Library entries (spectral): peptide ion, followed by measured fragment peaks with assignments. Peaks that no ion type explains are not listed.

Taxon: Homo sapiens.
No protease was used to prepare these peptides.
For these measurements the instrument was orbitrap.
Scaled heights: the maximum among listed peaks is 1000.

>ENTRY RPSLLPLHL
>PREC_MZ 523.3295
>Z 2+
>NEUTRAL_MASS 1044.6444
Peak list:
  110.071 <1000> imm H
  132.102 <98> y1
  251.151 <189> y2-H2O
  269.161 <651> y2
  313.197 <14> a3
  332.711 <23> b6^2
  364.234 <49> y3-H2O
  382.245 <100> y3
  454.278 <53> b4
  457.787 <18> b8^2
  479.299 <21> y4
  514.324 <22> parent-H2O^2
  539.367 <59> a5
  550.336 <36> b5-NH3
  567.361 <256> b5
  664.413 <30> b6
  749.503 <850> a7
  777.498 <521> b7
Reliability: 98%

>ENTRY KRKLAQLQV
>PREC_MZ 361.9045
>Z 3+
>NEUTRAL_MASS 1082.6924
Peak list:
  118.086 <496> y1
  228.136 <43> y2-H2O
  229.119 <339> y2-NH3
  299.214 <113> b5^2
  410.780 <139> b7-H2O^2
  419.785 <434> b7^2
  597.420 <160> b5
  708.453 <726> b6-NH3
  725.476 <1000> b6
  821.532 <483> b7-NH3
Reliability: 98%

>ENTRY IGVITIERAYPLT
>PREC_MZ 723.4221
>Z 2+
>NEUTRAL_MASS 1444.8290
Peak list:
  112.087 <27> imm R-NH3
  120.066 <38> y1
  129.102 <398> internal-GV-CO
  136.076 <378> imm Y
  157.097 <42> internal-GV
  171.113 <251> b2
  183.149 <352> internal-PL-CO
  185.165 <84> internal-VI-CO
  211.144 <262> internal-PL
  213.160 <27> internal-VI
  215.139 <110> y2-H2O
  233.150 <47> y2
  242.186 <24> a3
  243.134 <31> internal-IE
  270.182 <282> b3
  312.192 <79> y3-H2O
  330.203 <163> y3
  371.228 <31> internal-GVIT
  466.303 <36> b5-H2O
  493.266 <30> y4
  500.283 <41> internal-TIER
  720.404 <98> y6
  831.436 <36> y7-H2O
  849.446 <214> y7
  882.541 <159> b8
  925.583 <134> a9
  944.519 <85> y8-H2O
  953.579 <217> b9
  962.531 <334> y8
  1045.572 <36> y9-H2O
  1063.578 <1000> y9
  1088.646 <716> a10
  1116.641 <369> b10
  1158.651 <31> y10-H2O
  1176.662 <533> y10
  1275.730 <32> y11
  1332.752 <228> y12
Reliability: 99%

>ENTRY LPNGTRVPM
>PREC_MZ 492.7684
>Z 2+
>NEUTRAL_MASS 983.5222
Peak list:
  112.087 <16> imm R-NH3
  131.082 <38> internal-GT-CO
  159.076 <31> internal-GT
  169.134 <25> internal-VP-CO
  183.149 <97> a2
  197.128 <24> internal-VP
  211.145 <43> b2
  212.103 <105> internal-PN
  243.135 <17> y4-NH3^2
  247.111 <164> y2
  315.178 <26> internal-GTR
  427.713 <52> y8-NH3^2
  429.222 <38> internal-NGTR
  502.281 <24> y4
  526.273 <43> internal-PNGTR
  603.326 <40> y5
  625.341 <51> internal-PNGTRV
  660.349 <380> y6
  757.367 <79> y7-NH3
  774.392 <1000> y7
  871.443 <606> y8
Reliability: 99%

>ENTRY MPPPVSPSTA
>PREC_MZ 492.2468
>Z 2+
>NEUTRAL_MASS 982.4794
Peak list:
  173.092 <419> y2-H2O
  191.103 <964> y2
  201.106 <844> a2
  229.101 <448> b2
  266.150 <91> internal-PVS-H2O
  278.135 <52> y3
  284.161 <238> internal-PVS
  294.181 <320> internal-PPV
  308.143 <108> b3-H2O
  326.153 <657> b3
  375.188 <101> y4
  381.213 <1000> internal-PPVS
  391.234 <598> internal-PPPV
  423.206 <128> b4
  478.266 <595> internal-PPPVS
  494.280 <76> a5
  522.274 <436> b5
  565.297 <192> internal-PPVSPS
  581.312 <78> a6
  591.296 <588> b6-H2O
  609.306 <517> b6
  737.385 <110> y8-H2O
  755.393 <193> y8
  775.380 <514> b8-H2O
Reliability: 99%

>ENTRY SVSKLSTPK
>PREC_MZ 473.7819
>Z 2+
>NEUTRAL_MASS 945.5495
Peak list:
  129.102 <437> y1-H2O
  130.086 <59> y1-NH3
  147.113 <90> y1
  159.113 <1000> a2
  171.113 <22> internal-TP-CO
  183.113 <15> internal-LS-H2O
  187.108 <166> b2
  199.108 <14> internal-TP
  201.123 <21> internal-LS
  216.134 <187> internal-SK
  226.155 <75> y2-H2O
  244.166 <340> y2
  274.140 <14> b3
  311.208 <44> internal-SKL-H2O
  327.203 <13> y3-H2O
  329.219 <39> internal-SKL
  337.216 <15> y6^2
  345.212 <62> y3
  384.225 <20> b4-H2O
  414.234 <21> y4-H2O
  430.267 <44> y8^2
  432.245 <83> y4
  497.309 <51> b5-H2O
  515.319 <47> b5
  527.320 <16> y5-H2O
  545.329 <206> y5
  584.340 <19> b6-H2O
  602.350 <17> b6
  673.427 <85> y6
  675.404 <16> a7
  685.385 <37> b7-H2O
  703.399 <23> b7
  742.446 <55> y7-H2O
  760.456 <598> y7
Reliability: 99%